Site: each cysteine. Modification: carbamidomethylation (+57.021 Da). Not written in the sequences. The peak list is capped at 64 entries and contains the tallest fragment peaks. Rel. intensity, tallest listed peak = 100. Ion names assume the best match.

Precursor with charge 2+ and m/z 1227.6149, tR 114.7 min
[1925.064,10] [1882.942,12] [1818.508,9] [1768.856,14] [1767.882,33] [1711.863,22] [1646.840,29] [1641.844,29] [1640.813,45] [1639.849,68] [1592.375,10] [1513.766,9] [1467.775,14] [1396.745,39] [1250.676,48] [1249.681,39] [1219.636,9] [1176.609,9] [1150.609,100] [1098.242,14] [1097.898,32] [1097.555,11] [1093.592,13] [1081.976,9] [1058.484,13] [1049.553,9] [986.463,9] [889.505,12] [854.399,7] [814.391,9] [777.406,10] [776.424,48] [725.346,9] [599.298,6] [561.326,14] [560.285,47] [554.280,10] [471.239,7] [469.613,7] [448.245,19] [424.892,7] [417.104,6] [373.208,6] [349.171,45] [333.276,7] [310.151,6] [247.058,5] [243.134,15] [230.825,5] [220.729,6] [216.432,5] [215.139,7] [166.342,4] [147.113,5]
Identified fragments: {"147.11": "y1", "215.14": "a2", "243.13": "b2", "349.17": "y3", "448.25": "y4", "471.24": "b4", "554.28": "b5-H2O", "561.33": "y5", "725.35": "b7-H2O", "776.42": "y7", "814.39": "b8", "854.40": "b9-NH3", "889.51": "y8", "1093.59": "y10", "1097.56": "y22-NH3²⁺", "1150.61": "y11", "1249.68": "y12", "1250.68": "y12 iso1", "1396.75": "y13", "1467.78": "y14", "1639.85": "y16", "1767.88": "y18"}
Best match: EIIDTNGAGDAFVGGFLSQLVSDK picked at isotope +1
P(correct): 0.90
Chemical formula: C108H169N27O38
Protein: Adenosine kinase (ADK, P55263)
Measured neutral mass: 2453.215 Da (M+1 peak)
Residues the ladder does not order: E1-I2, I3-D4, T5-N6, G7-A8, G9-D10, G15-F16, S18-Q19, S22-D23

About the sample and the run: Taxon: Homo sapiens. Proteins were proteolysed with trypsin. Spectra were acquired by HCD fragmentation.